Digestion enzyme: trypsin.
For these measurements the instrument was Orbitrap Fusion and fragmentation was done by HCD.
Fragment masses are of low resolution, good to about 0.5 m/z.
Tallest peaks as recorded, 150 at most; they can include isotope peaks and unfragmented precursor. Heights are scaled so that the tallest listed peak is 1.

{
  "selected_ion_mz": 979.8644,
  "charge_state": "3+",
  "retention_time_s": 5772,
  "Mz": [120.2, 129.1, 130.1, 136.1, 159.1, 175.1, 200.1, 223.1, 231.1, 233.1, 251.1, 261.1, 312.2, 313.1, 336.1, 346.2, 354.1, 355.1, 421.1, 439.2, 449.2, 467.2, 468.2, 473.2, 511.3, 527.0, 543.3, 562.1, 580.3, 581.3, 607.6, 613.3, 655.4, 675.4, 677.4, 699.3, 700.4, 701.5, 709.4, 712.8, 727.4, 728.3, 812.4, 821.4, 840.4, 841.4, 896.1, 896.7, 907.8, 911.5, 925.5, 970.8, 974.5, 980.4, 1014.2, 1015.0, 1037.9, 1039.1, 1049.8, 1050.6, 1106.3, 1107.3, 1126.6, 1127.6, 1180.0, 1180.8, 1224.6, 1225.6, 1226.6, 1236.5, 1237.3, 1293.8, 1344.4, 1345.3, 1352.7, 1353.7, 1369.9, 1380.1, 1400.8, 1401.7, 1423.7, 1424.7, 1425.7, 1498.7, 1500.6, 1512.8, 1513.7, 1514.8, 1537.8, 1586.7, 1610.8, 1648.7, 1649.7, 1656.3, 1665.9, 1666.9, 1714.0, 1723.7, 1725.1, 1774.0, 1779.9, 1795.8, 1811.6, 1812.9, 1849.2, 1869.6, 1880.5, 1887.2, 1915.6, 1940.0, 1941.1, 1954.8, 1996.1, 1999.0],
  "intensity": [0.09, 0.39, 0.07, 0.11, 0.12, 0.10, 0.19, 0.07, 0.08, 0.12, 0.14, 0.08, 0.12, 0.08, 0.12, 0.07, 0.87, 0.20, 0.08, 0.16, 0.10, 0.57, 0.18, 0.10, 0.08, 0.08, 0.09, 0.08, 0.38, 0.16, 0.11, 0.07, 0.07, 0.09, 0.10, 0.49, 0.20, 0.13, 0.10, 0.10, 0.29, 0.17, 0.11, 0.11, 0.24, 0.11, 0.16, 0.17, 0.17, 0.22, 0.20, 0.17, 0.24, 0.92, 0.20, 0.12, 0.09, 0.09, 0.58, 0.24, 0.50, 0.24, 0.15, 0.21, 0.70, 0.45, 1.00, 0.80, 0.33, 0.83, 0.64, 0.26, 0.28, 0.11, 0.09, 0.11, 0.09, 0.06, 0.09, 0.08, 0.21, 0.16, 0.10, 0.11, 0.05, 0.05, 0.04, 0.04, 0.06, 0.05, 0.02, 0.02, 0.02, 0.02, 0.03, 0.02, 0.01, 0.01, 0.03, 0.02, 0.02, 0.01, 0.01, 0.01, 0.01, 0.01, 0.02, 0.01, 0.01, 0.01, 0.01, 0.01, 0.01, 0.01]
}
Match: TDHILFIASGAFQIAKPSDLIPELQGR, probability 99%
Matched intensity: 59%; Cleavages seen: 19 of 26; Observed mass: 2936.571 Da; Residues whose order the peaks leave open: T1-D2, G10-A11, F12-I14, S18-D19, P22-E23, L24-Q25
Matched peaks: 1224.6 [y11], 354.1 [b3], 1236.5 [y23^2], 1225.6 [y11 iso1], 1180.0 [y22^2], 1049.8 [y20^2], 467.2 [b4], 1106.3 [y21^2], 699.3 [y6], 580.3 [b5], 727.4 [b6], 840.4 [b7], 911.5 [b8], 1127.6 [y10], 1423.7 [y13], 355.1 [b3 iso1], 1014.2 [y19^2], 700.4 [y6 iso1], 925.5 [y8], 468.2 [b4 iso1], 728.3 [b6 iso1], 970.8 [y18^2], 907.8 [y25^3], 439.2 [a4], 581.3 [b5 iso1], 1424.7 [y13 iso1], 1126.6 [b11], 336.1 [b3-18], 1353.7 [b25^2], 841.4 [b7 iso1], 812.4 [y7], 175.1 [y1], 712.8 [y13^2], 449.2 [b4-18], 709.4 [b6-18 or b20^3], 473.2 [y4], 120.2 [immonium F], 1352.7 [y12], 562.1 [b5-18], 613.3 [y11^2], 1514.8 [b14], 1714.0 [b16], 1940.0 [y18], 1941.1 [y18 iso1]